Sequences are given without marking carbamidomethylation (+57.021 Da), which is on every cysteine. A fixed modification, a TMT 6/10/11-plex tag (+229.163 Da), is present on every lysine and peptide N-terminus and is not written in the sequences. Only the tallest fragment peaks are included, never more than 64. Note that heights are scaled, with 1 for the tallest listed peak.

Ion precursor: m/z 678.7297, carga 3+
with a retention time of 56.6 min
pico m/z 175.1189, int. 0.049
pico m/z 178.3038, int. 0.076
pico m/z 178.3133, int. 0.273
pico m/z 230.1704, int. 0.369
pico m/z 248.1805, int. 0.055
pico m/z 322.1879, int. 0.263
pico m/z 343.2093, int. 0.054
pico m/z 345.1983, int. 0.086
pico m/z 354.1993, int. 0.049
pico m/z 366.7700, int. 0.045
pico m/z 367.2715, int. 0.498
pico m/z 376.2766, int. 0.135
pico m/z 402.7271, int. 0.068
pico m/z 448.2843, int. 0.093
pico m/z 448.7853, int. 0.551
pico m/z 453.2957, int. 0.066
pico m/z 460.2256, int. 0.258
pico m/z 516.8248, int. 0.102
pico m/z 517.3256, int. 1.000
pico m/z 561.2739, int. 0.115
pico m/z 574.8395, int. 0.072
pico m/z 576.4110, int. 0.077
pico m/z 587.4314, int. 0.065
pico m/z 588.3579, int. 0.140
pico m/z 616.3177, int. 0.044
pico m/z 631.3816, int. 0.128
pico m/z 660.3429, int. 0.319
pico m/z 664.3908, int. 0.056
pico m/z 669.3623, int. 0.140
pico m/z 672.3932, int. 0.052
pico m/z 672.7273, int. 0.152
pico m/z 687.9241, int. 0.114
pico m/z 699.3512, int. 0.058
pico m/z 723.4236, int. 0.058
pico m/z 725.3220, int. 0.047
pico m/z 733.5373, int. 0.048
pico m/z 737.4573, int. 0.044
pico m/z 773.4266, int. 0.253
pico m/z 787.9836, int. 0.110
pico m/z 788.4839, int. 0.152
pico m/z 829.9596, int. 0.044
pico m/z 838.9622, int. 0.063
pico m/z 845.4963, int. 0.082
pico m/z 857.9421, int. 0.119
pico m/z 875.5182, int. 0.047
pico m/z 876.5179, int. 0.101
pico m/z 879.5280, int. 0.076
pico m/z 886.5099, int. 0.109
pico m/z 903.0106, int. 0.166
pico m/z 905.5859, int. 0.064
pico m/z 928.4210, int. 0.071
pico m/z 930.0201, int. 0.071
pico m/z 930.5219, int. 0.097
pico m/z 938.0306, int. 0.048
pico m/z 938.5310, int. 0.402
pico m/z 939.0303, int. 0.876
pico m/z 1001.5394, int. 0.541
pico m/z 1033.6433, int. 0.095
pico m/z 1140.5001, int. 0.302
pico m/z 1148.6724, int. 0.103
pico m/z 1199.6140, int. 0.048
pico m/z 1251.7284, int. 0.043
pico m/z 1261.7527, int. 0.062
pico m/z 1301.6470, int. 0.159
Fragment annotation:
y(1) +K 376.2766
y(2) +K 733.5373
y(2)++ 367.2715
y(4) +GD 905.5859
y(4)++ 453.2957
y(6) +GA 1033.6433
y(6)++ 517.3256
y(7) +D 1148.6724
y(7)++ 574.8395
y(8) +L 1261.7527
y(8)++ 631.3816
y(9)++ +I 687.9241
y(10)++ +V 737.4573
y(11)++ +T 787.9836
y(12)++ +D 845.4963
b(1) +D 345.1983
b(2) +D 460.2256
b(3) +T 561.2739
b(4) +V 660.3429
b(5) +I 773.4266
b(6) +L 886.5099
b(7) +D 1001.5394
b(11) 1301.6470
b(12)++ +K 829.9596
precursor-H2O+++ 672.7273
whole tag 230.1704
y(11)++ M+1 788.4839
Rank 1: DDTVILDGAGDKK, near certain, 99%
Modifications: only the fixed ones | Molecular formula: C80[13C]12H155N18[15N]3O29 | Explained intensity: 51% | Bonds covered: 10 of 12 | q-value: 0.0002 | Observed mass: 2033.167 Da

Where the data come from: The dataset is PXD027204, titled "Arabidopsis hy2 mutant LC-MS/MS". Sampled organism(s): Arabidopsis thaliana. Experimental condition: strain: Col-4; material: seedlings; genotype: wild type; medium: half-strength Murashige and Skoog, 1% sucrose, agar; fraction: 5. enzyme=trypsin. Data were collected with HCD fragmentation on Orbitrap Fusion Lumos.